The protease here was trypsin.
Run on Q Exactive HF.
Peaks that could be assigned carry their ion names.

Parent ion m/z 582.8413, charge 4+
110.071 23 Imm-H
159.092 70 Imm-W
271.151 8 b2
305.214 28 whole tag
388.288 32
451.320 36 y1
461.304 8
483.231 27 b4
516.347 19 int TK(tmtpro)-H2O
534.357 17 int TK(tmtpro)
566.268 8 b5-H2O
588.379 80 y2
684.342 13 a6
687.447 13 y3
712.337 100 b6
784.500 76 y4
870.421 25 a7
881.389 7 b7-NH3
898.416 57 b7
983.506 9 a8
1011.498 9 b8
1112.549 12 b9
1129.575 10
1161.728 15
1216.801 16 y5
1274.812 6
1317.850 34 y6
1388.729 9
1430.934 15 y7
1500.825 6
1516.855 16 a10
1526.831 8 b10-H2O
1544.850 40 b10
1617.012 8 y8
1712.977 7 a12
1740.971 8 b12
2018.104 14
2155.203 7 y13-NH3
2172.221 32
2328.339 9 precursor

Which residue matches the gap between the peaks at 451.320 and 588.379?
Difference 137.059, in line with histidine (H) (residue mass 137.059).

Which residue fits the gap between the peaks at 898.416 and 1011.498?
It works out to 113.082, which fits leucine or isoleucine (L/I) (residue mass 113.084).

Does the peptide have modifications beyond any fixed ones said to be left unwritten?
Yes, it bears a TMTpro tag on K10 and a TMTpro tag on K14.

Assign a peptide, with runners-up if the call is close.
- RNPDTQWITK(tmtpro)PVHK(tmtpro) [firm, 99%]

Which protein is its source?
Large ribosomal subunit protein eL15 (Rpl15, P61314), residues 144 to 157; the same sequence is also encoded elsewhere (other genes: 2).